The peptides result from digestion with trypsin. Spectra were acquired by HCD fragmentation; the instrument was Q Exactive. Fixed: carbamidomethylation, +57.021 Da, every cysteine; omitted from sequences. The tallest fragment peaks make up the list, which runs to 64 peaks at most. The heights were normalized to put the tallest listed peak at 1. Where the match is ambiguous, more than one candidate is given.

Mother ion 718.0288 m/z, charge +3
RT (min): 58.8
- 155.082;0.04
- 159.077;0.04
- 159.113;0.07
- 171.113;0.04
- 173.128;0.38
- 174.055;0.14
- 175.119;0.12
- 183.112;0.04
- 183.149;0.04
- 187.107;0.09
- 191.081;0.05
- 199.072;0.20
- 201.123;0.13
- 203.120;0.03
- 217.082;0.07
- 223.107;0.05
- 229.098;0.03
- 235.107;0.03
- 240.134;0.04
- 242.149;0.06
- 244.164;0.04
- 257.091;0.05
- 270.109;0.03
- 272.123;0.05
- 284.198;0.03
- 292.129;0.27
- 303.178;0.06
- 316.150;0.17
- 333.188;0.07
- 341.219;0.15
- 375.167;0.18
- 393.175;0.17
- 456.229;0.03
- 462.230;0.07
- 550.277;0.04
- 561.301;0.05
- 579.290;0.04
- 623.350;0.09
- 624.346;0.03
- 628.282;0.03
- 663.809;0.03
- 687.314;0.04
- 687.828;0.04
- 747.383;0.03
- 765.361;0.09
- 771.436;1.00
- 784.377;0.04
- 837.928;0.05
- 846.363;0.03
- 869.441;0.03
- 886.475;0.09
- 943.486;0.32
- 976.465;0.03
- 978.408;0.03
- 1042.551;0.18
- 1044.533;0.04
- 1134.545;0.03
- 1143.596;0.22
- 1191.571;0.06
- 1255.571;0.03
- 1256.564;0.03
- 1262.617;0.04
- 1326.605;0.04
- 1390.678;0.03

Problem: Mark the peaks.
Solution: 173.128 -> a2, 316.150 -> b3, 201.123 -> b2, 175.119 -> y1, 765.361 -> y6, 1191.571 -> y11-CH4SO, 303.178 -> y2, 272.123 -> int. DVG, 1326.605 -> y12, 579.290 -> y4, 183.112 -> b2-H2O, 784.377 -> y14^2+, 1262.617 -> y12-CH4SO, 976.465 -> y18^2+, 1390.678 -> y13-CH4SO, 1256.564 -> y11 isotope, 628.282 -> y11^2+, 663.809 -> y12^2+, 284.198 -> int. GLL, 1255.571 -> y11, 869.441 -> y16^2+

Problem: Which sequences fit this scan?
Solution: SLDVGLLQAGASM(+15.99)KGEFEQR
Certainty: 99%

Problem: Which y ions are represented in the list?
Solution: y1, y2, y4, y6, y11, y12, y14, y16 and y18.